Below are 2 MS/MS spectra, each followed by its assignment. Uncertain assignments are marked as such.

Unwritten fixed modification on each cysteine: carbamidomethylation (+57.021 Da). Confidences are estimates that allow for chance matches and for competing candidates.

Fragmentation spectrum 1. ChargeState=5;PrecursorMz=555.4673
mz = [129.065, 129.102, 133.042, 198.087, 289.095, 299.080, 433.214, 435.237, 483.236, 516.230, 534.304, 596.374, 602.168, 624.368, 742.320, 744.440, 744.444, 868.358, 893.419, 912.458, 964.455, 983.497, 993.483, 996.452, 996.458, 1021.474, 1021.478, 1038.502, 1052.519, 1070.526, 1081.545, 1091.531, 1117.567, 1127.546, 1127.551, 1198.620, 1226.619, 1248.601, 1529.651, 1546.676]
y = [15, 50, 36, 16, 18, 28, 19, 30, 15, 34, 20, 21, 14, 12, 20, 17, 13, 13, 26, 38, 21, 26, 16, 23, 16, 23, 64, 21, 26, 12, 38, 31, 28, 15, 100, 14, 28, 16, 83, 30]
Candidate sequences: unidentified
Neutral mass: 2772.300 Da

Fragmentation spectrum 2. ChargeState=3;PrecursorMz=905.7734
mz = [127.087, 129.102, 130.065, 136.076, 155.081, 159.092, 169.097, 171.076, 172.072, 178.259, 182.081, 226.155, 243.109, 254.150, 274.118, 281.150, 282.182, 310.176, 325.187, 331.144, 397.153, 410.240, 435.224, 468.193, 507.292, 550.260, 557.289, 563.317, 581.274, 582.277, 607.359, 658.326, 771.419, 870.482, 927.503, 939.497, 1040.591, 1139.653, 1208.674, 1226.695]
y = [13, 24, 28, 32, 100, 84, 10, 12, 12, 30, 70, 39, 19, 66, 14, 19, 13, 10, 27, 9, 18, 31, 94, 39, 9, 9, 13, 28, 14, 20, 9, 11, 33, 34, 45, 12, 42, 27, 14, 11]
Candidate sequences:
  KNGAWTLVGIVSWGSSTCSTSTPGVY [highly likely, 90%]
Modifications: only the fixed ones; Chemical formula: C120H183N31O39S; Mass error: -1.0 ppm; Share of listed intensity explained: 66%; Neutral mass: 2714.298 Da
Peak labels: 127.087 internal-PG-CO | 136.076 immonium Y | 155.081 internal-PG | 159.092 immonium W | 172.072 internal-NG | 182.081 y1 | 243.109 internal-NGA | 254.150 internal-PGV | 274.118 internal-SW | 281.150 y2 | 435.224 y4 | 557.289 b5 | 658.326 b6 | 771.419 b7 | 870.482 b8 | 927.503 b9 | 1040.591 b10 | 1139.653 b11 | 1208.674 b12-H2O | 1226.695 b12

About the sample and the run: Experimental condition: material: chymotrypsinogen protein. Protease used: trypsin. Method used for fragmentation: HCD.